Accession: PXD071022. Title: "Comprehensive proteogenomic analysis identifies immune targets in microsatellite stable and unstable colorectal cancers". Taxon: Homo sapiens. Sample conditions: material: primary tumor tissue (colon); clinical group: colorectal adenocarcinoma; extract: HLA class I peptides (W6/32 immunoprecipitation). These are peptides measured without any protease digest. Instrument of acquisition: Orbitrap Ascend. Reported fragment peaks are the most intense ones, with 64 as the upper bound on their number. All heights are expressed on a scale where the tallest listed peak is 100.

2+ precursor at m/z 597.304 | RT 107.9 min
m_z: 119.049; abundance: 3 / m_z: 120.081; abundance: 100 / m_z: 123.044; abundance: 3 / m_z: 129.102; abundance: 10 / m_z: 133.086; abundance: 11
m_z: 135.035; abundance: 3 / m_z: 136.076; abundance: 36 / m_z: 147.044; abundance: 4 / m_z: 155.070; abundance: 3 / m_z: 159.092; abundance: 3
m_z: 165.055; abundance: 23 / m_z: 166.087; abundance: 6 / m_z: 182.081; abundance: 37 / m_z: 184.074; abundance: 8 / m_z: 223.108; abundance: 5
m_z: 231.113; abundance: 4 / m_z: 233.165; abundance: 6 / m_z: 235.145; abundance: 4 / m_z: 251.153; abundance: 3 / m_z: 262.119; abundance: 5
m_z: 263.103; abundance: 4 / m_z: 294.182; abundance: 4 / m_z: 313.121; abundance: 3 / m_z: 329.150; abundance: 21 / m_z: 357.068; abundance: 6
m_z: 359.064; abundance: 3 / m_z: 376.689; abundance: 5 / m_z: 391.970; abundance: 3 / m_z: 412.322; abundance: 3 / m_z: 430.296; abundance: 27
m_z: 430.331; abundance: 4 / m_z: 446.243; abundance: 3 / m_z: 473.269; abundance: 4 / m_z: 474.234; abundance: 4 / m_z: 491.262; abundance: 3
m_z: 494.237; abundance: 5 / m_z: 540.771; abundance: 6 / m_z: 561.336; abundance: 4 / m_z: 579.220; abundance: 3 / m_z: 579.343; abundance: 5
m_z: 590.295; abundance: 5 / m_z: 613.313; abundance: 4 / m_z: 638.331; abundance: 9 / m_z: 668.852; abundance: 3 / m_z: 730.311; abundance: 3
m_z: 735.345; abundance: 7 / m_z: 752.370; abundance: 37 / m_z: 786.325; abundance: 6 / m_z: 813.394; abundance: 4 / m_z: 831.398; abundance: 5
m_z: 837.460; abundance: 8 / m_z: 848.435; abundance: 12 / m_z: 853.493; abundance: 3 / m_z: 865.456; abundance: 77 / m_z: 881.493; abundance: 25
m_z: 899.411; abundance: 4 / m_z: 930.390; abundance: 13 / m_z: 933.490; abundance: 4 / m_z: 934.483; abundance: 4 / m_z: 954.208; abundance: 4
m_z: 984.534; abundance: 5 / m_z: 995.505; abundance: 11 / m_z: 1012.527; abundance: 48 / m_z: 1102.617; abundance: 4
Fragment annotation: 120.08 (imm. F) | 136.08 (imm. Y) | 182.08 (y1) | 262.12 (NF internal) | 329.15 (y2) | 376.69 (b6^2) | 474.23 (b4-17) | 491.26 (b4) | 638.33 (b5) | 735.35 (b6-17) | 752.37 (b6) | 837.46 (a7) | 848.44 (b7-17) | 865.46 (b7) | 984.53 (a8) | 995.51 (b8-17) | 1012.53 (b8)
Proposed sequence: KFTNFNLFY
P(correct): 99%
Chemical formula: C60H80N12O14
Calculated mass: 1192.5917 Da
Bond coverage: 5 of 8
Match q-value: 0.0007
Protein match: Acyloxyacyl hydrolase (AOAH, P28039)
Organism: Homo sapiens
Measured neutral mass: 1192.593 Da